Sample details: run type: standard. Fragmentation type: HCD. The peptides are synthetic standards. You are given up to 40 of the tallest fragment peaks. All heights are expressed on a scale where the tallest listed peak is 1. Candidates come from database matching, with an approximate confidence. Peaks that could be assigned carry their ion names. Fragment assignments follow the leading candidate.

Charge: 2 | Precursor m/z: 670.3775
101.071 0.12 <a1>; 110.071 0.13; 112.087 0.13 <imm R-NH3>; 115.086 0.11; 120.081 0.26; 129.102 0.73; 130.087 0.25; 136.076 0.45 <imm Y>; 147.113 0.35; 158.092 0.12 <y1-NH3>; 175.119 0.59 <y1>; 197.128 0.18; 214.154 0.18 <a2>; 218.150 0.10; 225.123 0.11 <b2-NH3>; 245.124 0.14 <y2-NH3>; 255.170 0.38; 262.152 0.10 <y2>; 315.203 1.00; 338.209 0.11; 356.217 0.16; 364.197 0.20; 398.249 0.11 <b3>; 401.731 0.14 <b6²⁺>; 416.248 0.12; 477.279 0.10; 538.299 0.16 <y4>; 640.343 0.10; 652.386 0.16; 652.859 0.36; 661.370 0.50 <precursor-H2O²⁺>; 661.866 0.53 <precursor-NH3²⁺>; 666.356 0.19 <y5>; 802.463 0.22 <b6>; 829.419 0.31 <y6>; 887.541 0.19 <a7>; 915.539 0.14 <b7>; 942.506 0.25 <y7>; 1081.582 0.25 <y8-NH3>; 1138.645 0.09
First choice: QLRLYQLYSR - 0.99
PTMs: none
Elemental formula: C61H98N18O16
Bonds covered: 7 of 9
Neutral mass: 1338.740 Da
Order not fixed by the main ion series: Q1-R3